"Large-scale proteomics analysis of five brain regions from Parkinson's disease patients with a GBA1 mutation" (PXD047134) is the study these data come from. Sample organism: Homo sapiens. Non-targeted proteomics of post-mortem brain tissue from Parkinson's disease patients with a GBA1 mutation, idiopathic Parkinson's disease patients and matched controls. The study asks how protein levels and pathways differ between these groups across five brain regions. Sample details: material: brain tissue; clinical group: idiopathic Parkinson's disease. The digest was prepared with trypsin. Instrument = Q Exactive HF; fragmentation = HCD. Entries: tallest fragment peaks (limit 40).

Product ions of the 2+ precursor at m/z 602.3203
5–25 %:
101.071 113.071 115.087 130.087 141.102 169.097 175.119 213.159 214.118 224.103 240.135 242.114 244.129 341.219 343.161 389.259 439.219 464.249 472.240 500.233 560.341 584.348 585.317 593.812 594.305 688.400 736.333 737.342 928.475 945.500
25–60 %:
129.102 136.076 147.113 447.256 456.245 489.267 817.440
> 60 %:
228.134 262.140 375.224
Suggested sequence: R[+0.9840]TQEQISNVK (90%)
Mods: citrullination on R1; Calculated monoisotopic mass: 1202.6255 Da; Precursor error: +0.4 ppm; Intensity explained: 31%; Bonds covered: 6 of 9; From protein: Isoform 2 of Nebulette (NEBL, O76041-2); Location: 112-121; Observed mass: 1202.626 Da; Order not fixed by the main ion series: R1-T2, S7-V9
Ion assignments: 147.113 y1, 447.256 y4, 560.341 y5, 688.400 y6, 817.440 y7, 945.500 y8, 129.102 y1-H2O, 130.087 y1-NH3, 928.475 y8-NH3, 464.249 y8-H2O++, 242.114 b2-NH3, 593.812 precursor-NH3++, 101.071 imm(Q)